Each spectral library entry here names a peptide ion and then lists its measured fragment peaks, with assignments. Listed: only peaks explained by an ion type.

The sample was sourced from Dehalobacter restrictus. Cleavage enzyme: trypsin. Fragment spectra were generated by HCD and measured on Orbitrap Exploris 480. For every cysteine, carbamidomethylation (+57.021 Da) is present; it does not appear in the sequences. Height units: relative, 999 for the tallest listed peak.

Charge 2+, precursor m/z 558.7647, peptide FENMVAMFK
[120.081, 999] <immonium F> / [129.102, 180] <y1-18> / [130.086, 106] <y1-17> / [147.113, 191] <y1> / [244.094, 44] <int EN> / [249.124, 209] <a2> / [277.119, 92] <b2> / [294.182, 118] <y2> / [416.196, 61] <int NMVA> / [425.221, 62] <y3> /
[496.259, 99] <y4> / [840.409, 100] <y7>
P(correct): 0.99